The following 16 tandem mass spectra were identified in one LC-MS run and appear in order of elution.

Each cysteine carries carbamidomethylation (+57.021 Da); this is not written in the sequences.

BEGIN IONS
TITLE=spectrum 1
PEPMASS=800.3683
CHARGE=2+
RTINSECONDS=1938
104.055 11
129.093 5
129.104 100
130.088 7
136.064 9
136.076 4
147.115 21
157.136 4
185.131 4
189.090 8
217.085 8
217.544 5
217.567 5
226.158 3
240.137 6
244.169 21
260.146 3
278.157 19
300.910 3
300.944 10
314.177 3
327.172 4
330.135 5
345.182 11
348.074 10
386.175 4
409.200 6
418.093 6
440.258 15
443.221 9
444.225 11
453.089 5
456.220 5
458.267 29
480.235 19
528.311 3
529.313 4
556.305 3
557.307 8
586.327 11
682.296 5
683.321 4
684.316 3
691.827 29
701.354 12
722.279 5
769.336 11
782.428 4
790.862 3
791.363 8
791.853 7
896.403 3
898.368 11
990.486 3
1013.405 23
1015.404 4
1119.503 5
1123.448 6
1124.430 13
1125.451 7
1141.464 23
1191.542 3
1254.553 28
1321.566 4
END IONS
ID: SEKLQDESSDAMMK isolated at M+1 (99%)
PTMs: none; Share of listed intensity explained: 71%; Protein's organism: Carnobacterium maltaromaticum
Peak assignments: {"129.104": "y1-H2O", "691.827": "y12²⁺", "458.267": "b4", "1254.553": "y11", "1141.464": "y10", "1013.405": "y9", "147.115": "y1", "278.157": "y2", "480.235": "y4", "440.258": "b4-H2O", "1124.430": "y10-NH3", "701.354": "b6", "898.368": "y8", "586.327": "b5", "345.182": "b3", "769.336": "y7", "104.055": "Imm-M", "217.085": "b2", "791.363": "precursor-H2O²⁺ iso1", "189.090": "a2", "130.088": "y1-NH3", "409.200": "y3", "1123.448": "y10-H2O", "682.296": "y6", "1119.503": "b10", "1321.566": "b12", "683.321": "y12-NH3²⁺", "327.172": "b3-H2O", "790.862": "precursor-H2O²⁺", "260.146": "y2-H2O"}

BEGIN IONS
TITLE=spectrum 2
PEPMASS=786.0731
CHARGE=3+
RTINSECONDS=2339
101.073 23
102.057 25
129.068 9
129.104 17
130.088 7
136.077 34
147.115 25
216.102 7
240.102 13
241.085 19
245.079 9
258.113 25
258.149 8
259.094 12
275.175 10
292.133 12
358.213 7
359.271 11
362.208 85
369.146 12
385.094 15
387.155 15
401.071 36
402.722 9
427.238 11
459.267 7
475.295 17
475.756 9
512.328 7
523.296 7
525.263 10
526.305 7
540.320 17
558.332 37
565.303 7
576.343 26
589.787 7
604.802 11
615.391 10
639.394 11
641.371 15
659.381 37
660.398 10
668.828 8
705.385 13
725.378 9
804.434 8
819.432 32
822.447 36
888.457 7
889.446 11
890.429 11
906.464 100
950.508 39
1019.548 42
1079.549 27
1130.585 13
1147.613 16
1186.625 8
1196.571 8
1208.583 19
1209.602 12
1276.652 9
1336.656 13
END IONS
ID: KGTATVTYQEEQLSNETISQK isolated at M+1 (99%)
PTMs: none; Share of listed intensity explained: 84%; Protein's organism: Carnobacterium maltaromaticum
Peak assignments: {"906.464": "y8", "362.208": "y3", "1019.548": "y9", "950.508": "b9", "659.381": "b7", "558.332": "b6", "822.447": "b8", "136.077": "Imm-Y", "819.432": "y7", "1079.549": "b10", "576.343": "y5", "102.057": "Imm-E", "147.115": "y1", "258.113": "internal QE", "101.073": "Imm-Q", "1208.583": "b11", "241.085": "internal EE-H2O", "540.320": "b6-H2O", "129.104": "y1-H2O", "475.295": "y4", "1147.613": "y10", "641.371": "b7-H2O", "387.155": "internal QEE", "705.385": "y6", "1336.656": "b12", "240.102": "internal QE-H2O", "1130.585": "y10-NH3", "292.133": "internal YQ", "369.146": "internal QEE-H2O", "259.094": "internal EE", "604.802": "b11²⁺", "889.446": "y8-NH3", "890.429": "b16²⁺", "275.175": "y2", "402.722": "b8-H2O²⁺", "725.378": "b13²⁺", "475.756": "b9²⁺", "1276.652": "y11", "804.434": "b8-H2O", "258.149": "y2-NH3", "668.828": "b12²⁺", "358.213": "b4", "459.267": "b5", "565.303": "y10-H2O²⁺", "888.457": "y8-H2O", "216.102": "internal SQ", "130.088": "y1-NH3"}

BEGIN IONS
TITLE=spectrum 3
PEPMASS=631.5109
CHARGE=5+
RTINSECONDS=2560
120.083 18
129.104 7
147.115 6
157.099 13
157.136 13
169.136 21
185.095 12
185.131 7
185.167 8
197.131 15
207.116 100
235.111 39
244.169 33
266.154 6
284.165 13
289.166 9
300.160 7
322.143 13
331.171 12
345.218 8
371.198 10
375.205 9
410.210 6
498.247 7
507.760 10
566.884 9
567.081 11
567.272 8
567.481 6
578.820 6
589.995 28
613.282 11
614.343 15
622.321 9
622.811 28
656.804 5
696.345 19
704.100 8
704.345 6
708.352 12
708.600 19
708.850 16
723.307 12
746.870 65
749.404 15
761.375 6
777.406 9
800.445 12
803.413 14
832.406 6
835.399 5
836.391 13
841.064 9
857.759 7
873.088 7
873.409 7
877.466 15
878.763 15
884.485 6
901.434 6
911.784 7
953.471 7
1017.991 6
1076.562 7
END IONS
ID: SFSPVITM[Oxidation]HTEGNEITFTRPNDDKENR isolated at M+2 (85%); other (15%)
PTMs: oxidation on M8; Share of listed intensity explained: 53%; Protein's organism: Carnobacterium maltaromaticum
Peak assignments: {"207.116": "a2", "746.870": "y12²⁺", "235.111": "b2", "622.811": "y10²⁺", "169.136": "internal PV-CO", "696.345": "y11²⁺", "120.083": "Imm-F", "197.131": "internal PV", "878.763": "y22³⁺", "803.413": "y13²⁺", "322.143": "b3", "157.099": "internal SP-CO", "284.165": "internal SPV", "185.095": "internal SP", "331.171": "y5²⁺", "567.081": "y24⁵⁺ iso1", "566.884": "y24⁵⁺", "289.166": "y2", "841.064": "y21³⁺", "911.784": "y23³⁺", "953.471": "y16²⁺", "498.247": "y12³⁺", "266.154": "internal SPV-H2O", "1017.991": "y17²⁺"}

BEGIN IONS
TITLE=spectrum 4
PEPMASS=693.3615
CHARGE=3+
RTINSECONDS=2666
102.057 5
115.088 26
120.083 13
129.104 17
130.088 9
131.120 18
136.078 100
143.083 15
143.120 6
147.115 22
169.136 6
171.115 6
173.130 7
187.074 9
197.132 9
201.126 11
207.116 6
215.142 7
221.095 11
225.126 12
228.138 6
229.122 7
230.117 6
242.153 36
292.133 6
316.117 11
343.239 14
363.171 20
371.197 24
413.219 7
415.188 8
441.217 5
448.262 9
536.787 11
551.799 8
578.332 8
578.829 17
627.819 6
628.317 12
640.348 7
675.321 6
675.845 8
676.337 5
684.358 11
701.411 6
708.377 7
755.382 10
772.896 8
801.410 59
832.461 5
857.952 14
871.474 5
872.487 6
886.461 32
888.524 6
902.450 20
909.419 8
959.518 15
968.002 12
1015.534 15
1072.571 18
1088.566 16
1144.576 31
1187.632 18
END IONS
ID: AAYGIGEEVVEEEKTEPVK isolated at M+1 (99%)
PTMs: none; Share of listed intensity explained: 57%; Protein's organism: Carnobacterium maltaromaticum
Peak assignments: {"136.078": "Imm-Y", "801.410": "y14²⁺", "886.461": "y16²⁺", "115.088": "a2", "147.115": "y1", "363.171": "b4", "1187.632": "y10", "129.104": "y1-H2O", "1088.566": "y9", "959.518": "y8", "143.083": "b2", "343.239": "y3", "857.952": "y15²⁺", "968.002": "y17²⁺", "221.095": "internal YG", "316.117": "internal GEE", "201.126": "internal EV-CO", "187.074": "internal GE", "130.088": "y1-NH3", "197.132": "internal PV", "415.188": "internal GEEV", "772.896": "y13²⁺", "708.377": "y12²⁺", "229.122": "internal EV", "228.138": "internal GIG", "292.133": "internal AYG", "143.120": "internal GI-CO", "169.136": "internal PV-CO", "171.115": "internal GI", "102.057": "Imm-E"}

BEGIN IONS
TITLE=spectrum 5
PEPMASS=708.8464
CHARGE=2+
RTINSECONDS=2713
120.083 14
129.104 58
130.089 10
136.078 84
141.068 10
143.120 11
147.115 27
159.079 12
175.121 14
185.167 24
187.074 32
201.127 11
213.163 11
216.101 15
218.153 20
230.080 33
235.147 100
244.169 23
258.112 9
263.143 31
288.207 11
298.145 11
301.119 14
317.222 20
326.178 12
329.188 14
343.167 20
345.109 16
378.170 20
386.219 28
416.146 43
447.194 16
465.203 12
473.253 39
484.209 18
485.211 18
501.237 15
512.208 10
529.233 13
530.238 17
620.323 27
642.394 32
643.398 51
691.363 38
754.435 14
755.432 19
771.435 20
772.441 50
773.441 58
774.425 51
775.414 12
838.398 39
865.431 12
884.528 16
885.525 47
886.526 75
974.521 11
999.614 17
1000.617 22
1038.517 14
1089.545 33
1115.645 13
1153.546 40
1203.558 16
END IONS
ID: YVDSIM[Oxidation]AFSPNR isolated at M+1 (99%)
PTMs: oxidation on M6; Share of listed intensity explained: 34%; Protein's organism: Carnobacterium maltaromaticum
Peak assignments: {"235.147": "a2", "136.078": "Imm-Y", "1153.546": "y10", "473.253": "y4", "838.398": "y7", "691.363": "y6", "1089.545": "y10-CH4SO", "263.143": "b2", "386.219": "y3", "620.323": "y5", "378.170": "b3", "447.194": "b4-H2O", "1038.517": "y9", "120.083": "Imm-F", "175.121": "y1", "465.203": "b4", "974.521": "y9-CH4SO"}

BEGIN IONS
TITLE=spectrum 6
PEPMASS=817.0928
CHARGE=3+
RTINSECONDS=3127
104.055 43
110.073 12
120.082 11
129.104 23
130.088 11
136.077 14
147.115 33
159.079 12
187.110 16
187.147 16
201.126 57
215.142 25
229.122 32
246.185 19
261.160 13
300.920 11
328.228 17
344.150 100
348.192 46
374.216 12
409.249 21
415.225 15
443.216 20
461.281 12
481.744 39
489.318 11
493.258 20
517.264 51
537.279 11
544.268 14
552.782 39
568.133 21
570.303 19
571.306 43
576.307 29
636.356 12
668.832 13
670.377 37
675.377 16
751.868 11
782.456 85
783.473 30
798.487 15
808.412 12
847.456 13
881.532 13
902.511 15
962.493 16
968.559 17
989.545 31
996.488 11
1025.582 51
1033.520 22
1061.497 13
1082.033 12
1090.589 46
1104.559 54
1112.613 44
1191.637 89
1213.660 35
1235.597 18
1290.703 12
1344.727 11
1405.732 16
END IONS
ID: IAHGNPSGLDAAMTSGSVPLYYVK isolated at M+1 (99%)
PTMs: none; Share of listed intensity explained: 50%; Protein's organism: Carnobacterium maltaromaticum
Peak assignments: {"782.456": "y6", "201.126": "internal LD-CO", "1104.559": "b12", "1025.582": "y9", "517.264": "b11²⁺", "1112.613": "y10", "104.055": "Imm-M", "481.744": "b10²⁺", "552.782": "b12²⁺", "1213.660": "y11", "147.115": "y1", "229.122": "internal LD", "129.104": "y1-H2O", "1033.520": "b11", "409.249": "y3", "493.258": "b5", "246.185": "y2", "1235.597": "b13", "968.559": "y8", "187.110": "internal SV", "415.225": "b9-H2O²⁺", "544.268": "b12-NH3²⁺", "136.077": "Imm-Y", "668.832": "b14²⁺", "881.532": "y7", "847.456": "b9", "110.073": "Imm-H", "537.279": "internal PLYY", "130.088": "y1-NH3"}

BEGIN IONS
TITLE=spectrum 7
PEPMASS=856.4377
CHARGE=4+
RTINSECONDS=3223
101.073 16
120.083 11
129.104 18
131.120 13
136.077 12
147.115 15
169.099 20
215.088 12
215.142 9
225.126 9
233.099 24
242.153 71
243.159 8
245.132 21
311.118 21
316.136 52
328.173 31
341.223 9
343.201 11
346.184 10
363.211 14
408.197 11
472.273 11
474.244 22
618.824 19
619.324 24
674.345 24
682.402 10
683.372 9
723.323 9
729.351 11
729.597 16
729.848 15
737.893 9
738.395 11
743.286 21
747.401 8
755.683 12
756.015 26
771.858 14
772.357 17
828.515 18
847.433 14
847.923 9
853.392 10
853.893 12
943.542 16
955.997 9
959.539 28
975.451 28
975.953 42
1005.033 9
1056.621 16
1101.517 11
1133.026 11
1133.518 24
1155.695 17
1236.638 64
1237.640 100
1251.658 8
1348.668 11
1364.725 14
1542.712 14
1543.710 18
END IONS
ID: FKQPIVTEIVPAM[Oxidation]PFYPAETYHQDYYQK isolated at M+3 (90%)
PTMs: oxidation on M13; Share of listed intensity explained: 31%; Protein's organism: Carnobacterium maltaromaticum
Peak assignments: {"975.953": "y15²⁺ iso1", "975.451": "y15²⁺", "756.015": "y18³⁺ iso1", "1133.518": "y18²⁺ iso1", "129.104": "y1-H2O", "1543.710": "y12 iso1", "1155.695": "b10", "772.357": "y12²⁺ iso1", "101.073": "Imm-Q", "1056.621": "b9", "943.542": "b8", "147.115": "y1", "771.858": "y12²⁺", "1542.712": "y12", "755.683": "y18³⁺", "136.077": "Imm-Y", "853.893": "y13²⁺ iso1", "1133.026": "y18²⁺", "472.273": "b8²⁺", "120.083": "Imm-F", "853.392": "y13²⁺", "723.323": "y11²⁺"}

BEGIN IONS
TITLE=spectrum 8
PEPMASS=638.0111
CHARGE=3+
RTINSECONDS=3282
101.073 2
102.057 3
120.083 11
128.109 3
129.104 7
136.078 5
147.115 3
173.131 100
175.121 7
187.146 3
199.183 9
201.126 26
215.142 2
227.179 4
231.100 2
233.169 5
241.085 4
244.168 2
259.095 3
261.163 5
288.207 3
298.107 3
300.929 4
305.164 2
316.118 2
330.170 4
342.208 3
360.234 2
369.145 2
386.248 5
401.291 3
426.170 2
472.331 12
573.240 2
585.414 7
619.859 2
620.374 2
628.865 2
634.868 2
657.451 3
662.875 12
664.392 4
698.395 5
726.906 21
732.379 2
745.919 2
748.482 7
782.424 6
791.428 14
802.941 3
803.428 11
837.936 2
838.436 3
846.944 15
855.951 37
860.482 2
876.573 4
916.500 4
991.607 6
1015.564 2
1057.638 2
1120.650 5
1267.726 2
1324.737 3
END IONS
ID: SIEEGAGFEDKYIALLR isolated at M+1 (99%)
PTMs: none; Share of listed intensity explained: 77%; Protein's organism: Carnobacterium maltaromaticum
Peak assignments: {"173.131": "a2", "855.951": "y15²⁺", "201.126": "b2", "726.906": "y13²⁺", "846.944": "y15-H2O²⁺", "791.428": "y14²⁺", "662.875": "y11²⁺", "472.331": "y4", "120.083": "Imm-F", "199.183": "internal LL-CO", "748.482": "y6", "175.121": "y1", "585.414": "y5", "991.607": "y8", "782.424": "y14-H2O²⁺", "1120.650": "y9", "698.395": "y12²⁺", "136.078": "Imm-Y", "227.179": "internal LL", "876.573": "y7", "330.170": "b3", "241.085": "internal EE-H2O", "1324.737": "y11", "298.107": "internal EEG-H2O", "259.095": "internal EE", "288.207": "y2", "102.057": "Imm-E", "401.291": "y3", "316.118": "internal EEG", "231.100": "internal EE-CO", "1267.726": "y10"}

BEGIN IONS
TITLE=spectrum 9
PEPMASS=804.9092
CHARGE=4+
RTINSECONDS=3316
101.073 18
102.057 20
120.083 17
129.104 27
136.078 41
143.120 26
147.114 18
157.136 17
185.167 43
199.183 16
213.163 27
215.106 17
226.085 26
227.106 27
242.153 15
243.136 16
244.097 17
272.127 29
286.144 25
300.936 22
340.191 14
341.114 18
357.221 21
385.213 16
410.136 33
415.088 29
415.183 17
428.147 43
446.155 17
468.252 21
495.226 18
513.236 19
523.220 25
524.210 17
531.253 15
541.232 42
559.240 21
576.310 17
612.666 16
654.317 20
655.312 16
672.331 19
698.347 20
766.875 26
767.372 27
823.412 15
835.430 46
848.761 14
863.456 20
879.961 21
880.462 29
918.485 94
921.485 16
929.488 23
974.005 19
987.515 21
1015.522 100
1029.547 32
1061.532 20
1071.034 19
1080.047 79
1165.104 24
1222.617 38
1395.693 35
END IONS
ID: ENDSIIVDGLEGDVIIHPEASDVTKYEEK isolated at M+2 (99%)
PTMs: none; Share of listed intensity explained: 52%; Protein's organism: Carnobacterium maltaromaticum
Peak assignments: {"1015.522": "y18²⁺", "1080.047": "y19²⁺", "428.147": "b4-H2O", "541.232": "b5-H2O", "136.078": "Imm-Y", "1222.617": "y22²⁺", "1395.693": "y12", "272.127": "internal VDG", "880.462": "y15²⁺ iso1", "129.104": "y1-H2O", "767.372": "y13²⁺ iso1", "766.875": "y13²⁺", "226.085": "b2-H2O", "286.144": "internal DGL", "1165.104": "y21²⁺", "929.488": "y16²⁺", "879.961": "y15²⁺", "559.240": "b5", "654.317": "b6-H2O", "102.057": "a1", "698.347": "y12²⁺", "1071.034": "y19-H2O²⁺", "672.331": "b6", "147.114": "y1", "341.114": "b3-H2O", "446.155": "b4", "244.097": "b2", "385.213": "internal IVDG", "655.312": "b6-NH3", "823.412": "y14²⁺"}

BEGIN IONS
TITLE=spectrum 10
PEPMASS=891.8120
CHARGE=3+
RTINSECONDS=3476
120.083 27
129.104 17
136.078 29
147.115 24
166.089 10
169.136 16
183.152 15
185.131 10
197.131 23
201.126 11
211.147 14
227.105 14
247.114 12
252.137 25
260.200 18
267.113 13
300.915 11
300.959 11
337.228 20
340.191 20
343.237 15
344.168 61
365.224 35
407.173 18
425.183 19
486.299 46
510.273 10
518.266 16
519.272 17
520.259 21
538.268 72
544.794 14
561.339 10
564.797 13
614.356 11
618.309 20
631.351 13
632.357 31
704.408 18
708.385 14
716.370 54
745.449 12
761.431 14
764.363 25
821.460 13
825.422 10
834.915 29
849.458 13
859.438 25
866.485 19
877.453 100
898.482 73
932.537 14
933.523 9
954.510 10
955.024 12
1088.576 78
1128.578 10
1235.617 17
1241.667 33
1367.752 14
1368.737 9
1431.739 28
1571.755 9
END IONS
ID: EHSALPELPPGLPVM[Oxidation]PTEFQPELK isolated at M+1 (99%)
PTMs: oxidation on M15; Share of listed intensity explained: 75%; Protein's organism: Carnobacterium maltaromaticum
Peak assignments: {"877.453": "b8", "1088.576": "y9", "898.482": "y16²⁺", "538.268": "b5", "344.168": "internal PVM[Oxidation]", "716.370": "y12²⁺", "486.299": "y4", "365.224": "internal LPPG", "1241.667": "b12", "1431.739": "y12", "120.083": "Imm-F", "764.363": "b7", "252.137": "internal PPG", "859.438": "b8-H2O", "147.115": "y1", "197.131": "internal PV", "520.259": "b5-H2O", "618.309": "y10²⁺", "340.191": "internal LPE", "425.183": "b4", "866.485": "y16-CH4SO²⁺", "260.200": "y2", "407.173": "b4-H2O", "1235.617": "y10", "129.104": "y1-H2O", "169.136": "internal PV-CO", "183.152": "internal LP-CO", "544.794": "y9²⁺", "227.105": "internal PE", "761.431": "y6", "211.147": "internal LP", "849.458": "a8", "267.113": "b2", "564.797": "b11²⁺", "955.024": "y17²⁺", "247.114": "internal VM[Oxidation]", "614.356": "y5", "1128.578": "b11", "510.273": "a5", "185.131": "internal AL"}

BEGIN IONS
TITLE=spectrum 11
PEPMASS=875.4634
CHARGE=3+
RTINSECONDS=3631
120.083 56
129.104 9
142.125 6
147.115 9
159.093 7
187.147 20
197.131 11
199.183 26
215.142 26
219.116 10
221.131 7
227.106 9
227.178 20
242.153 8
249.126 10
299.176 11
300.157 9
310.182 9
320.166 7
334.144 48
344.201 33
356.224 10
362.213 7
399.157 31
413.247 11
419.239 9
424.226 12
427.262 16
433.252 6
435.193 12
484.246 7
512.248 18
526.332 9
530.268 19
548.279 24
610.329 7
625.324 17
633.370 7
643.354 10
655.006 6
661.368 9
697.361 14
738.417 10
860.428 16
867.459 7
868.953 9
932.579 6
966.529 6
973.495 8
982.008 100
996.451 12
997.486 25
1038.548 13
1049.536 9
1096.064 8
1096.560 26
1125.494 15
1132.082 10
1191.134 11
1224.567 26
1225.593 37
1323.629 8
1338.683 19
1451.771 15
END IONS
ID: LTFADLPEGDILIEVHYSSVNYK isolated at M+1 (99%)
PTMs: none; Share of listed intensity explained: 76%; Protein's organism: Carnobacterium maltaromaticum
Peak assignments: {"982.008": "y17²⁺", "120.083": "Imm-F", "334.144": "internal FAD", "1225.593": "y10", "344.201": "b3-H2O", "399.157": "internal PEGD", "215.142": "b2", "1096.560": "y9", "199.183": "internal IL-CO", "997.486": "y8", "548.279": "b5", "227.178": "internal IL", "187.147": "a2", "530.268": "b5-H2O", "1338.683": "y11", "625.324": "internal PEGDIL", "860.428": "y7", "1451.771": "y12", "697.361": "y6", "1038.548": "y18²⁺", "424.226": "y3", "435.193": "internal TFAD", "197.131": "b2-H2O", "356.224": "internal LIE", "643.354": "b6-H2O", "219.116": "internal FA", "249.126": "internal TF", "310.182": "y2", "661.368": "b6", "227.106": "internal PE", "147.115": "y1", "129.104": "y1-H2O", "868.953": "y15²⁺", "1096.064": "y19²⁺", "973.495": "y17-NH3²⁺", "221.131": "internal TF-CO", "362.213": "b3", "320.166": "internal TFA", "633.370": "a6", "610.329": "y5", "433.252": "b4"}

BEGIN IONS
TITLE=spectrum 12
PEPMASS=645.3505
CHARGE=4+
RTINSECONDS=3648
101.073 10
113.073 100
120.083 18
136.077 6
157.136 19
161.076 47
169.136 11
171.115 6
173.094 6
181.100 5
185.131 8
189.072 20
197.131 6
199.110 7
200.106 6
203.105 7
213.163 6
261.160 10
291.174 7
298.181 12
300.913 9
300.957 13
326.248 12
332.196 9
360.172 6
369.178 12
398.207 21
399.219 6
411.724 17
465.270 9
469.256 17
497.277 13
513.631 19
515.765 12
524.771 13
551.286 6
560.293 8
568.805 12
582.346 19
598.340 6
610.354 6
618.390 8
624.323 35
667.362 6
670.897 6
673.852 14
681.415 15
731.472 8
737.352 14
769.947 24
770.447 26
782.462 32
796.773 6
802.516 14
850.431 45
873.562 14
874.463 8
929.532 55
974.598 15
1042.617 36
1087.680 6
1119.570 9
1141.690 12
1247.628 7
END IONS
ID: GMPVGMHASGIPTAQVIFTVLHAGGK isolated at M+2 (90%)
PTMs: none; Share of listed intensity explained: 43%; Protein's organism: Carnobacterium maltaromaticum
Peak assignments: {"929.532": "y9", "161.076": "a2", "1042.617": "y10", "782.462": "y8", "770.447": "y15²⁺ iso1", "769.947": "y15²⁺", "398.207": "internal PTAQ", "189.072": "b2", "582.346": "y6", "513.631": "y15³⁺", "120.083": "Imm-F", "469.256": "y5", "681.415": "y7", "497.277": "internal PTAQV", "1141.690": "y11", "261.160": "y3", "101.073": "Imm-Q", "465.270": "y9²⁺", "332.196": "y4", "670.897": "y13²⁺", "796.773": "y24³⁺"}

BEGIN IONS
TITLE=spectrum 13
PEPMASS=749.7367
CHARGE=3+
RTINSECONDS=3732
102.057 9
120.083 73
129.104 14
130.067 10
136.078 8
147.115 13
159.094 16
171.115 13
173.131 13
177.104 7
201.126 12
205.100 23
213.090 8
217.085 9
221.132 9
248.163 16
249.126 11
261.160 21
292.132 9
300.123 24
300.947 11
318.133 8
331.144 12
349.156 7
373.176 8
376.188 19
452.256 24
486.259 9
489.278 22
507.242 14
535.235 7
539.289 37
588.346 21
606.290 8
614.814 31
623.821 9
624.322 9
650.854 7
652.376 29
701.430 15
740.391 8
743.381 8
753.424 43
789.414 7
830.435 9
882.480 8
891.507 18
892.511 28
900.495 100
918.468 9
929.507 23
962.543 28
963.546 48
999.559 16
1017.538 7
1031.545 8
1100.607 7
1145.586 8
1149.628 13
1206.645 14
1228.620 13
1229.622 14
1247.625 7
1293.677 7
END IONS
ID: IGDSIKDTVSETVFTISGFTK isolated at M+2 (99%)
PTMs: none; Share of listed intensity explained: 61%; Protein's organism: Carnobacterium maltaromaticum
Peak assignments: {"900.495": "y8", "120.083": "Imm-F", "753.424": "y7", "539.289": "y5", "614.814": "b12-H2O²⁺", "652.376": "y6", "300.123": "internal SET-H2O", "452.256": "y4", "929.507": "b9", "205.100": "internal GF", "999.559": "y9", "248.163": "y2", "129.104": "y1-H2O", "1229.622": "b12-H2O iso1", "173.131": "internal SI-CO", "1228.620": "b12-H2O", "147.115": "y1", "171.115": "b2", "201.126": "internal SI", "249.126": "internal FT", "292.132": "internal SGF", "624.322": "b12²⁺ iso1", "102.057": "Imm-E", "830.435": "b8", "486.259": "b5", "623.821": "b12²⁺", "217.085": "internal DT", "221.132": "internal FT-CO", "882.480": "y8-H2O", "1145.586": "b11", "373.176": "b4", "318.133": "internal SET", "177.104": "internal GF-CO", "1100.607": "y10"}

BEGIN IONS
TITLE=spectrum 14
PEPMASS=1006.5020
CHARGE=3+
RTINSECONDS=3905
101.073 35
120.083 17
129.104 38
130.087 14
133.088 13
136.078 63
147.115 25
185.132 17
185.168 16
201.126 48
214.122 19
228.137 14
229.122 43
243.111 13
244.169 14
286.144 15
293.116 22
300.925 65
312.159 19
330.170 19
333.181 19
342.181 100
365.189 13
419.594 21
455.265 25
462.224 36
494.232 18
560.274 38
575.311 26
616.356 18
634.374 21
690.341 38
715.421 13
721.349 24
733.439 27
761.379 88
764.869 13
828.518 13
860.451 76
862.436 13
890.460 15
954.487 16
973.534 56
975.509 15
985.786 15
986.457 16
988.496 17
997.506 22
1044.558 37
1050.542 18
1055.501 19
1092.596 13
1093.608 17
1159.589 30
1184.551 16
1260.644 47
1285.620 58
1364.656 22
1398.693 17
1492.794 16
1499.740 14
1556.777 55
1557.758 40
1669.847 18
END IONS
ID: VETYDLKPEMSAYEVTDALVADIEADK isolated at M+2 (99%)
PTMs: none; Share of listed intensity explained: 47%; Protein's organism: Carnobacterium maltaromaticum
Peak assignments: {"761.379": "y7", "860.451": "y8", "136.078": "Imm-Y", "973.534": "y9", "201.126": "a2", "1260.644": "y12", "229.122": "b2", "690.341": "y6", "129.104": "y1-H2O", "1044.558": "y10", "462.224": "y4", "1159.589": "y11", "575.311": "y5", "147.115": "y1", "721.349": "b6", "1364.656": "b12", "293.116": "internal YE", "330.170": "b3", "333.181": "y3", "312.159": "b3-H2O", "185.132": "internal AL", "986.457": "b17²⁺", "286.144": "internal VAD", "130.087": "y1-NH3"}

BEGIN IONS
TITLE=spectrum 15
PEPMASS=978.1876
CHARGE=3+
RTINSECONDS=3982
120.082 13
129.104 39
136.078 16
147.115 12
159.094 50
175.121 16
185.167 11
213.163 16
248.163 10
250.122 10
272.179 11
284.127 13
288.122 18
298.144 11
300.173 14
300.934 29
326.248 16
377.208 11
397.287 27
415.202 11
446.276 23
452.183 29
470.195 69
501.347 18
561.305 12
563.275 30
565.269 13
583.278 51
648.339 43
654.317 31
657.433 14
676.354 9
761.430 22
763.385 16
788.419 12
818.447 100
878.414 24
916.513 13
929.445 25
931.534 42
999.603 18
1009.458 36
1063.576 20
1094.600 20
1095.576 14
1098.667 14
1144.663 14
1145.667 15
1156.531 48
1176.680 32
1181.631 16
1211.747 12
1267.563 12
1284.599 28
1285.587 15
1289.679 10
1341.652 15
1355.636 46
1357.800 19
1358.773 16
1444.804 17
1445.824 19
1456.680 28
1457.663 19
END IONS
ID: FLKPEATYLIWLDCSYLGLSDSALR isolated at M+1 (99%)
PTMs: only the fixed ones; Share of listed intensity explained: 32%; Protein's organism: Carnobacterium maltaromaticum
Peak assignments: {"818.447": "y8", "159.094": "Imm-W", "648.339": "y6", "931.534": "y9", "1176.680": "b10", "1456.680": "y13", "446.276": "y4", "761.430": "y7", "1094.600": "y10", "175.121": "y1", "1181.631": "y11", "136.078": "Imm-Y", "1341.652": "y12", "120.082": "Imm-F", "561.305": "y5", "298.144": "internal PEA", "415.202": "internal WLD"}

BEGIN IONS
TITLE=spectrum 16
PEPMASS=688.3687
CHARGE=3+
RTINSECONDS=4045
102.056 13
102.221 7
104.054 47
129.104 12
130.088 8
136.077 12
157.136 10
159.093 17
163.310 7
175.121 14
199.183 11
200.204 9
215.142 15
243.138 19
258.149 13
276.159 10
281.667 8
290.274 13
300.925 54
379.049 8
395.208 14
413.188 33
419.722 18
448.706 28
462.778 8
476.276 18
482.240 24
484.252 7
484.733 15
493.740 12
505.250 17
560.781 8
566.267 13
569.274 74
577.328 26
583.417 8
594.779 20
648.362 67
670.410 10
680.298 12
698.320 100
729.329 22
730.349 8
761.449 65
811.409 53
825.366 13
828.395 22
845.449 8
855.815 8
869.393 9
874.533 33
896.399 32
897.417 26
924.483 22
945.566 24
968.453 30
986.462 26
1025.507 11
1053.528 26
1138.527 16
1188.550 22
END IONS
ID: DLHAEYVSAMALIATSIEK isolated at M+1 (99%)
PTMs: none; Share of listed intensity explained: 45%; Protein's organism: Carnobacterium maltaromaticum
Peak assignments: {"648.362": "y6", "761.449": "y7", "104.054": "Imm-M", "874.533": "y8", "968.453": "b9-H2O", "986.462": "b9", "577.328": "y5", "897.417": "b8-H2O", "945.566": "y9", "1188.550": "b11", "729.329": "b6", "828.395": "b7", "594.779": "b11²⁺", "243.138": "internal IE", "476.276": "y4", "484.733": "b9-H2O²⁺", "215.142": "internal IE-CO", "566.267": "b5", "258.149": "y2-H2O", "102.056": "Imm-E", "493.740": "b9²⁺", "136.077": "Imm-Y", "129.104": "y1-H2O", "276.159": "y2", "130.088": "y1-NH3"}

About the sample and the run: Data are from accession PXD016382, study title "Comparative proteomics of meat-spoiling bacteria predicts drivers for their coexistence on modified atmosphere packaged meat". The sample: material: bacterial cells; medium: meat simulation medium; time: exponential growth phase. Protease for the digest: trypsin. Tandem mass spectra were obtained on Q Exactive HF-X by means of HCD fragmentation.